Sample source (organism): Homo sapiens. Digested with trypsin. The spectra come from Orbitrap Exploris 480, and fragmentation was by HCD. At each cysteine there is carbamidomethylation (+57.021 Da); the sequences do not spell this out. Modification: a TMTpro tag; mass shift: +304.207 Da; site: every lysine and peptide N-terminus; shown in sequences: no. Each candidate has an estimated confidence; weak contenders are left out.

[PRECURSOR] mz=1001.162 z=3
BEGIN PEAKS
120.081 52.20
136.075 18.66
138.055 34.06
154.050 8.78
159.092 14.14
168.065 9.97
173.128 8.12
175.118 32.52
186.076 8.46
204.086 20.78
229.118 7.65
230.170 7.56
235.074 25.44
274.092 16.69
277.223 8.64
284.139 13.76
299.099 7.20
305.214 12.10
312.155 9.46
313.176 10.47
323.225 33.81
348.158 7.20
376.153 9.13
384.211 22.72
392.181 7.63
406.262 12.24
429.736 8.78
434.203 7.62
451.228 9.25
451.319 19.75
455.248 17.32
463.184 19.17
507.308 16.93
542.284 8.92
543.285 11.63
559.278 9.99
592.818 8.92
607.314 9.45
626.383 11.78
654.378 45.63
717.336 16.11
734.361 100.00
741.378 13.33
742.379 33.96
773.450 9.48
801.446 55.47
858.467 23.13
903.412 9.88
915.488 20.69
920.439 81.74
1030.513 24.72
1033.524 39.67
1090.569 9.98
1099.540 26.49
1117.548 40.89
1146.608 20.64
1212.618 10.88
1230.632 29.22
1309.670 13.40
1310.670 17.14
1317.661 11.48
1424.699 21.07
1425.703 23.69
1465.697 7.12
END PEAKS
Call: TTFFGGN(+0.98)SISM(+15.99)IDYLIWPWFER (confidence 0.99)
PTMs: deamidation on N7 and oxidation on M11
Formula: C137[13C]7H202N28[15N]2O38S
Monoisotopic mass: 3000.4693 Da
Intensity explained: 72%
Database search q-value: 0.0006
From protein: Glutathione S-transferase omega-1 (GSTO1, P78417)
Species: Homo sapiens
Observed mass: 3000.464 Da
Residues the ladder does not order: M11-I12, P18-W19, F20-E21
Peak annotations: 175.118 [y1+]; 451.228 [y3+]; 734.361 [y5+]; 920.439 [y6+]; 1033.524 [y7+]; 1146.608 [y8+]; 1309.670 [y9+]; 1424.699 [y10+]; 406.262 [b1+]; 507.308 [b2+]; 654.378 [b3+]; 801.446 [b4+]; 858.467 [b5+]; 915.488 [b6+]; 1030.513 [b7+]; 1117.548 [b8+]; 1230.632 [b9+]; 1317.661 [b10+]; 434.203 [y3-NH3+]; 717.336 [y5-NH3+]; 903.412 [y6-NH3+]; 1099.540 [b8-H2O+]; 1212.618 [b9-H2O+]; 626.383 [a3+]; 773.450 [a4+]; 229.118 [int ID]; 235.074 [int SM(+15.99)]; 284.139 [int WP]; 348.158 [int ISM(+15.99)]; 376.153 [int M(+15.99)ID]; 392.181 [int IDY]; 463.184 [int SM(+15.99)ID]; 120.081 [F immonium]; 136.075 [Y immonium]; 159.092 [W immonium]; 305.214 [tag ion]; 1310.670 [y9+ iso1]; 1425.703 [y10+ iso1]